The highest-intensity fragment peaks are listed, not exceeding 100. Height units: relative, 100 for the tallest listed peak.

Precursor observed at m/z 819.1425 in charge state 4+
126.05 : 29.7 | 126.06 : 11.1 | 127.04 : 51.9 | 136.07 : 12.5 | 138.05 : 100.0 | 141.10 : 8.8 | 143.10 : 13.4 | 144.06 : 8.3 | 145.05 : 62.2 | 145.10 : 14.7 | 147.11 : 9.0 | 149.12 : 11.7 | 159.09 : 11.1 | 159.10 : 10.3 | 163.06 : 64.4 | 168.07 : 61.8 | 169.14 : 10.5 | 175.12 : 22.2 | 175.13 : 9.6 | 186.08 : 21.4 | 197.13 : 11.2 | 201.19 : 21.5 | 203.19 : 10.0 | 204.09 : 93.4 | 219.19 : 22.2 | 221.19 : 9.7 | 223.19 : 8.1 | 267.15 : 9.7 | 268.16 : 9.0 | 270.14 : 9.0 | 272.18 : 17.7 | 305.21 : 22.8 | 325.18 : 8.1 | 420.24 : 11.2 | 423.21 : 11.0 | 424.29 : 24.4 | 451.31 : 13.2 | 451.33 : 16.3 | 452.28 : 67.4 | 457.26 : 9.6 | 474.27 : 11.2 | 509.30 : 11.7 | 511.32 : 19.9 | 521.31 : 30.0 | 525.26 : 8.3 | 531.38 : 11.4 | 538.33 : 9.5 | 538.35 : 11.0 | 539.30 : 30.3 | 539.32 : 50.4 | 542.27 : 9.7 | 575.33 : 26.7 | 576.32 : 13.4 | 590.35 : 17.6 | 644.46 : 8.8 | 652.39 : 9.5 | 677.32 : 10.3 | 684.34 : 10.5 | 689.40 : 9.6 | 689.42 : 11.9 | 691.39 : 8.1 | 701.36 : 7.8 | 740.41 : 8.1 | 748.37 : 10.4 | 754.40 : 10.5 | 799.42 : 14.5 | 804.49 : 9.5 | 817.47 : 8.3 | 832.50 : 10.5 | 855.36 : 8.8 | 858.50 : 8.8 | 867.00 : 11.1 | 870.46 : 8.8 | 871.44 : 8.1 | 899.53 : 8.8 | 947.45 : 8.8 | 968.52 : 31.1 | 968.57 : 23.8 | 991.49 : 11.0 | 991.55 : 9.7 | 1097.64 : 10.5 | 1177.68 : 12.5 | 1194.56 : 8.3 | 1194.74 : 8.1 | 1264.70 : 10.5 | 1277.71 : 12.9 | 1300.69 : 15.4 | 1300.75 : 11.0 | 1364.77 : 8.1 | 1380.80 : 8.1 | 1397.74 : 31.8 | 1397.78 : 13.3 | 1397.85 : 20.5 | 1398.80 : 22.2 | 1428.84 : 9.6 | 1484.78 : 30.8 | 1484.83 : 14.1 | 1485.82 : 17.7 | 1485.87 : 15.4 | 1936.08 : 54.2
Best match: (itraq8)-FSPPVIN(HexNAc2Hex7)VTWLR
Match probability: 90%
Molecular formula: C134[13C]7H225N22[15N]O64
Theoretical neutral mass: 3272.5264 Da
Mass error: +4.4 ppm
Intensity explained: 37%
Cleavages seen: 6 of 11
Stretches of unproven order: P4-V5, I6-V8, T9-L11
Ion assignments:
mz,ion
175.12,y1
575.33,y4
1097.64,y9
452.28,b1
539.32,b2
832.50,b5
457.26,y3-NH3
1177.68,y10-NH3
1264.70,y11-NH3
521.31,b2-H2O
424.29,a1
511.32,a2
804.49,a5
138.05,ox HexNAc fragment
144.06,ox HexNAc fragment
168.07,ox HexNAc-2H2O
186.08,ox HexNAc-H2O
204.09,ox HexNAc
867.00,Y0^2
1936.08,Y1
305.21,intact tag

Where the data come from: Source species: Felis catus. Experimental condition: time: 7 days post-infection. Proteolysis: trypsin. The mass spectrometer was TripleTOF 5600.